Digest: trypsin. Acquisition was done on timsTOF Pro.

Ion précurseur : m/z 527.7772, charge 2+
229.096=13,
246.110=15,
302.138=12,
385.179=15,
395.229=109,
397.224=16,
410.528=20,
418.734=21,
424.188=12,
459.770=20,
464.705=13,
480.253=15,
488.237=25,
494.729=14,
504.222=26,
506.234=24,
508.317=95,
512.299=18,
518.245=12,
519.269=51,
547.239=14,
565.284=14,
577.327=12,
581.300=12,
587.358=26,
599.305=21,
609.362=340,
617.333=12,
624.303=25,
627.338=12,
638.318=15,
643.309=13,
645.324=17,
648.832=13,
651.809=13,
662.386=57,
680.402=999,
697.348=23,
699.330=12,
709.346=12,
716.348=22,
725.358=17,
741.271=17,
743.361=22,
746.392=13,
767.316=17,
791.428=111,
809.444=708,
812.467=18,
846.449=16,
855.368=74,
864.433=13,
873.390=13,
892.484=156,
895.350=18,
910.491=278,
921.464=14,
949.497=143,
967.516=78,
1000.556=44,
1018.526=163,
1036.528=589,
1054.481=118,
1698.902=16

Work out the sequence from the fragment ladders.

The precursor m/z of 527.7772 at charge 2+ translates to a neutral mass of 1053.540 Da.

y-ion ladder, read starting at the C-terminus, from H2O plus a proton (19.018):
y? 395.229: +376.211 = an unread stretch
y? 508.317: +113.088 = L/I
y? 609.362: +101.045 = T
y? 680.402: +71.040 = A
y? 809.444: +129.042 = E
y? 910.491: +101.047 = T
y? 967.516: +57.025 = G
Beyond the last y ion, up to the whole peptide (MH+): 87.03 = S

b series, read from the N-terminus, starting from a proton (1.007):
b? 246.110: +245.103 = a mass that would fit M + N
b? 547.239: +301.129 = an unread stretch

The steps fix SGTEATL<gap 376.211>, where a mass stands for residues that they leave open. Read L as L or I.

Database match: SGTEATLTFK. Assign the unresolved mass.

Gap 376.211 -> TFK (376.211)
Its calculated mass is 1053.534 Da, and the precursor gives 1053.540.

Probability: 99%
What each peak is: b3 246.110, int TEA 302.138, y3 395.229, y4 508.317, prec-17^2+ 519.269, b6 547.239, y5 609.362, y6-18 662.386, y6 680.402, b8-18 743.361, y7-18 791.428, y7 809.444, y8-18 892.484, y8 910.491, y9-18 949.497, y9 967.516